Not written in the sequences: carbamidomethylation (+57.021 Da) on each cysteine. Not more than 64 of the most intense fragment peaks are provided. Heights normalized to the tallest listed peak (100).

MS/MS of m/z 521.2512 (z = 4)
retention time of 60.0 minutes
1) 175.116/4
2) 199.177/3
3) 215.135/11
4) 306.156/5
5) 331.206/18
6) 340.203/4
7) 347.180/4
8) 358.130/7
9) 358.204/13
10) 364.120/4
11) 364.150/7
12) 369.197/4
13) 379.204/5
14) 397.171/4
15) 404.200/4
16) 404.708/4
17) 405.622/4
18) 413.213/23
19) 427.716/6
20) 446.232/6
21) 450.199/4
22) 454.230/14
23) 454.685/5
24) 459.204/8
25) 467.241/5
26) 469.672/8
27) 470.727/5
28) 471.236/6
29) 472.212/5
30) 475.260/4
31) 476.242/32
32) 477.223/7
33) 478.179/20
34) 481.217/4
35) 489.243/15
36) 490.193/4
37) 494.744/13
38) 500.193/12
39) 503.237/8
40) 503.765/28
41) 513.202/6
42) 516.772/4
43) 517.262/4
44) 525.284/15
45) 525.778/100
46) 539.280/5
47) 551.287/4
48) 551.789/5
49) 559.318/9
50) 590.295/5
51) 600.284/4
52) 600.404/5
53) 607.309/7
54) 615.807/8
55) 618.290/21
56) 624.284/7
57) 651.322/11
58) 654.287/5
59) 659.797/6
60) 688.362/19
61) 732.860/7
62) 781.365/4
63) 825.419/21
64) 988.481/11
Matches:
#1 KGTAMEYAELYHEIDGVR: secure, 99%
Calculated mass: 2080.9888 Da
Precursor mass error: -6.3 ppm
Matched intensity: 36%
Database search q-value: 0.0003
Protein: Head-tail connector protein (gp30, A9J7B4)
Protein positions: 208-225
Precursor neutral mass: 2080.976 Da
Residues the ladder does not order: K1-A4, G16-V17
Identified fragments:
- y1, 175.116
- y3, 331.206
- b4, 358.204
- int EYA, 364.150
- y7²⁺, 413.213
- y4, 446.232
- b5-H2O, 471.236
- b5, 489.243
- y8²⁺, 494.744
- y9²⁺, 551.287
- y9²⁺ 13C, 551.789
- y5, 559.318
- a6, 590.295
- b6-H2O, 600.284
- y10²⁺, 615.807
- b6, 618.290
- y11²⁺, 651.322
- y6, 688.362
- y12²⁺, 732.860
- y7, 825.419
- y8, 988.481

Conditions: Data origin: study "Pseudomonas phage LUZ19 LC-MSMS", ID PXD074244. Source species: Pseudomonas phage LUZ19. Digestion: trypsin. The measurements were made on impact II.